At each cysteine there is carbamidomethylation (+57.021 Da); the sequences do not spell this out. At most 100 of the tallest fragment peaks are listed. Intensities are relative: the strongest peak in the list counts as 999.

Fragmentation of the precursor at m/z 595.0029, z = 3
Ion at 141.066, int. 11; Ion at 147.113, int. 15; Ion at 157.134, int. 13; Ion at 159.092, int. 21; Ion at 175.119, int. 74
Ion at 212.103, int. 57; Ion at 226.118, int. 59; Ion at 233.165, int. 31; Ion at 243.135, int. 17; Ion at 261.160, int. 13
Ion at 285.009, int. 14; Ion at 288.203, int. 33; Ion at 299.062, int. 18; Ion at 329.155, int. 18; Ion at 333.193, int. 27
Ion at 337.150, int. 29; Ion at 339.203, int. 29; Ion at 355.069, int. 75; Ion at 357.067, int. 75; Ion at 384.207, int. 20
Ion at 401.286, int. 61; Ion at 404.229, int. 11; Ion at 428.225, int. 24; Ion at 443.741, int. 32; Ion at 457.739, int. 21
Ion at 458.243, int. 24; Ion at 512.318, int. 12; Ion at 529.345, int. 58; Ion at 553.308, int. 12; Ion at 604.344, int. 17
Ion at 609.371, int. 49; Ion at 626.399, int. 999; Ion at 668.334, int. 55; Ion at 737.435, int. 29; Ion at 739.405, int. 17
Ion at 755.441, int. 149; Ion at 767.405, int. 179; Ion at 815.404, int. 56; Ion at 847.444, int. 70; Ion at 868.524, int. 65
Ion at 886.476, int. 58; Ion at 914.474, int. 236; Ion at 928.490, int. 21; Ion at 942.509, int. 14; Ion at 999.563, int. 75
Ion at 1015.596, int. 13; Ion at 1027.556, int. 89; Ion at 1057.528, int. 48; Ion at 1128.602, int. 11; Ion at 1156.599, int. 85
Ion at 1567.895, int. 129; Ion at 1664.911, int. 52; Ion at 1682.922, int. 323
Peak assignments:
y1 +K: 147.11
y6: 815.40
y7 +V: 914.47
y7^2+: 457.74
a2: 157.13
y7^2+ 13C: 458.24
Leading candidate: AICVLIAKVDRFYSK
Confidence: low, 60%
Other candidates: another sequence or form (low, 40%)

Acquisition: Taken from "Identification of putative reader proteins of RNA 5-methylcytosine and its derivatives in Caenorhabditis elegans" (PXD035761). Sample origin: Caenorhabditis elegans. Experimental condition: material: whole worm lysate, RNA bait pulldown; time: gravid adult; medium: NGM plates with E. coli HB101. Cleaved with trypsin. Analysis was carried out on Q Exactive. The peak lists were processed by MaxQuant, which moves fragments of known charge to their 1+ m/z.